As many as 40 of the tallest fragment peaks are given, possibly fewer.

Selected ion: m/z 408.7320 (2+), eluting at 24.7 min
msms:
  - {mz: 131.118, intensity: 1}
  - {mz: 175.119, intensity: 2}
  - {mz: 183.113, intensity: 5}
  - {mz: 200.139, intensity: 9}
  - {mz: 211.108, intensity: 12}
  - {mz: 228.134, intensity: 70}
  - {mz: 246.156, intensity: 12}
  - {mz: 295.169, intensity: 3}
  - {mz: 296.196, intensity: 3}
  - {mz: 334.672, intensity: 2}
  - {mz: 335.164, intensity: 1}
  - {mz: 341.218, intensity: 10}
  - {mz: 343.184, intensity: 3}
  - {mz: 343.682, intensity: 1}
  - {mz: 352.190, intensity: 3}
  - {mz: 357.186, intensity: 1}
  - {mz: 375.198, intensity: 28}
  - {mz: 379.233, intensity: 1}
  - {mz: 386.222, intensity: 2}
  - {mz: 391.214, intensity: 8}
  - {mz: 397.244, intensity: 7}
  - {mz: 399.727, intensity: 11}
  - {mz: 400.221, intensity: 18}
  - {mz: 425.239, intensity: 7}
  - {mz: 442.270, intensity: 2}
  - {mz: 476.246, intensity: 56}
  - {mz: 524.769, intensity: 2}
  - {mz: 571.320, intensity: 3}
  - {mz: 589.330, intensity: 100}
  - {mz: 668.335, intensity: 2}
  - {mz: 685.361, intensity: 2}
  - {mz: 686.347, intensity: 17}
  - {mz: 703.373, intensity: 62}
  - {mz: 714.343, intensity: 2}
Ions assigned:
y1	175.119
y2	246.156
y3	375.198
y4	476.246
y5	589.330
y5^2	295.169
y6	703.373
y6^2	352.190
b2	228.134
b3	341.218
b4	442.270
y3-H2O	357.186
y6-H2O	685.361
y6-NH3	686.347
y6-H2O^2	343.184
b2-NH3	211.108
b4-NH3	425.239
a2	200.139
p-H2O^2	399.727
p-NH3^2	400.221
Plausible peptides:
1) INLTEAR	confident, 99%
Modifications: none; Calculated monoisotopic mass: 815.4501 Da; Precursor error: -0.8 ppm; Explained intensity: 91%; Bonds covered: 6 of 6; Observed mass: 815.449 Da

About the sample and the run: Conditions of this sample: run type: standard. The method of fragmentation was HCD. The peptides are synthetic standards.